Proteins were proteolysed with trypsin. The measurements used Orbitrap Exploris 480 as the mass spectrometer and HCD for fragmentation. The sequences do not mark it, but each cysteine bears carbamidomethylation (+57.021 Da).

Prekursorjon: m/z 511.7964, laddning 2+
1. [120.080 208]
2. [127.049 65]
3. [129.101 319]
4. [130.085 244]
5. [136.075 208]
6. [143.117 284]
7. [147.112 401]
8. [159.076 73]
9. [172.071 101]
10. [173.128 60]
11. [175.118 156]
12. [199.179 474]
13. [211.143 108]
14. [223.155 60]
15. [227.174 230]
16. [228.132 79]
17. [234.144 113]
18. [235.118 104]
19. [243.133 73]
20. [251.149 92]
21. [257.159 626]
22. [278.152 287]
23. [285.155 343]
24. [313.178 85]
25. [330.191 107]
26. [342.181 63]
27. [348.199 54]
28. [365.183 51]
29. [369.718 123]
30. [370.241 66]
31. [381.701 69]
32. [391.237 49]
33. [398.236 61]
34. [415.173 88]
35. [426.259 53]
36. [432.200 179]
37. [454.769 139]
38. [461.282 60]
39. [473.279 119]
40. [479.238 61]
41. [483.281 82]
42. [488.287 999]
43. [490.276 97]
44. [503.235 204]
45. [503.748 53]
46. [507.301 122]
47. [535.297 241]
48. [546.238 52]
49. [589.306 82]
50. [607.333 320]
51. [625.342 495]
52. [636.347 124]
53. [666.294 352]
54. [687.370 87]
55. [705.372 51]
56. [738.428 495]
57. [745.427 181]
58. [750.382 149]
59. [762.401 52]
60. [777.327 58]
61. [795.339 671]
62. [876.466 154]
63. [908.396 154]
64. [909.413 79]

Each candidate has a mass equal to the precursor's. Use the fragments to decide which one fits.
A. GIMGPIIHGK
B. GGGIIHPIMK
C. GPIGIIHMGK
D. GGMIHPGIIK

Option B. Tally of matched b and y ions: 3 for A, 17 for B, 3 for C and 4 for D.

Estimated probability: 99%
Fragment annotation: {"y1-H2O": 129.101, "y1-NH3": 130.085, "y1": 147.112, "b3": 172.071, "internal-GGI": 228.132, "a4": 257.159, "y2": 278.152, "b4": 285.155, "y5++": 313.178, "internal-PIM": 342.181, "internal-IHP": 348.199, "y6++": 369.718, "a5": 370.241, "y3": 391.237, "b5": 398.236, "y7++": 426.259, "y8++": 454.769, "internal-IIHP": 461.282, "internal-HPIM": 479.238, "y9++": 483.281, "y4": 488.287, "a6": 507.301, "b6": 535.297, "y5": 625.342, "y6": 738.428, "b8": 745.427, "b9": 876.466}